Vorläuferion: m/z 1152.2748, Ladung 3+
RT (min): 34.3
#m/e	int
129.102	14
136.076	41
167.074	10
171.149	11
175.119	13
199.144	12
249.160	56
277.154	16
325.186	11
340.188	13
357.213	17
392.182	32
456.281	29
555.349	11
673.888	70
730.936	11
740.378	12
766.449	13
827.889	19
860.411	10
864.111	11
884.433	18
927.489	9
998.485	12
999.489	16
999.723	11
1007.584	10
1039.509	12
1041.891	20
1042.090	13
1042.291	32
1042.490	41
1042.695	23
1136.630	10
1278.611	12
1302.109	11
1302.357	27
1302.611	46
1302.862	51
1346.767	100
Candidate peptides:
1) YIDYGNTEILNRSDIVEIPLELQFSSVAKK: highly likely
Modified residues: none
From protein: Serine/threonine-protein kinase 31 (STK31, Q9BXU1)
Position in protein: 113-142
Protein's organism: Homo sapiens
Precursor neutral mass: 3453.803 Da
Stretches of unproven order: Y1-I2, Y4-D14, V16-E17, P19-L20, L22-Q23, F24-K30
Fragment ions:
- y(7), 766.449
- y(9), 1007.584
- y(10), 1136.630
- y(12), 1346.767
- y(12)++, 673.888
- b(2), 277.154
- b(3), 392.182
- b(14)++, 827.889
- b(15)++, 884.433
- b(17)++, 998.485
- y(1)-H2O, 129.102
- b(11)-H2O, 1278.611
- a(2), 249.160
- internal EIP, 340.188
- immonium Y, 136.076

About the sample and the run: The sample was sourced from Homo sapiens. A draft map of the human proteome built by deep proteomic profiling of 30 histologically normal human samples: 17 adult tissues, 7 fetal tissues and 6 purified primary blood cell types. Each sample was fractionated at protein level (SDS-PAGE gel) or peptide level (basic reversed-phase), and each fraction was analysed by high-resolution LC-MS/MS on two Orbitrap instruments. Sample details: clinical group: histologically normal; time: fetal; material: ovary; extract: basic reversed-phase peptide fractionation; method: basic reversed-phase fractionation, LTQ Orbitrap Velos; fraction: 14. The protein sample was treated with trypsin for digestion. For these spectra the fragmentation method was HCD.